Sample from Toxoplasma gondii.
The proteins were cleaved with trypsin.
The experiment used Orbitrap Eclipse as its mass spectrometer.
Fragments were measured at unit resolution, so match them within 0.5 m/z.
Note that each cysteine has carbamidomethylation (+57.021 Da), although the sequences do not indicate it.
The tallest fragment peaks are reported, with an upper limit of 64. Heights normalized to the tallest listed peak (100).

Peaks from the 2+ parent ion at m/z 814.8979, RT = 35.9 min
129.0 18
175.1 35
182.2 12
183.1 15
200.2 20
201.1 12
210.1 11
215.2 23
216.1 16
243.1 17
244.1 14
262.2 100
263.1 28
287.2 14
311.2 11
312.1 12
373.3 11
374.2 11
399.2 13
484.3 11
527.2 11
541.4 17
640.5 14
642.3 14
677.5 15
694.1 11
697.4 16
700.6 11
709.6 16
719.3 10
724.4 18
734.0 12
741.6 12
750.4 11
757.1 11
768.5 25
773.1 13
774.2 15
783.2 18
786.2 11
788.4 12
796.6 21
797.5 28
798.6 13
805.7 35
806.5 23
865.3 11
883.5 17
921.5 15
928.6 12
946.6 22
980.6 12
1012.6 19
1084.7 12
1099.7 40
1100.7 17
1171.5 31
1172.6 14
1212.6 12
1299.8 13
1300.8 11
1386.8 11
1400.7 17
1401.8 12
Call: ELSSLSEDAGVAASHR
Confidence: 0.99
Calculated monoisotopic mass: 1627.7802 Da
Precursor mass error: +0.7 ppm
Share of listed intensity explained: 32%
Cleavages seen: 9 of 15
From protein: Peptidase family c78 protein (TGME49_216020, A0A125YI57)
Precursor neutral mass: 1627.781 Da
Residues whose order the peaks leave open: E1-L2, S3-L5, A12-H15
Marked peaks:
m/z 1099.7: y11
m/z 175.1: y1
m/z 805.7: p-18^2
m/z 768.5: y8
m/z 215.2: a2
m/z 1012.6: y10
m/z 883.5: y9
m/z 243.1: b2
m/z 1100.7: y11+i
m/z 541.4: y5
m/z 697.4: y7
m/z 640.5: y6
m/z 1299.8: y13 or b14-18
m/z 399.2: y3 or b4-18
m/z 312.1: b3-18 or y2
m/z 1212.6: y12 or b13-18
m/z 750.4: y15^2 or y8-18
m/z 694.1: y14^2
m/z 1386.8: y14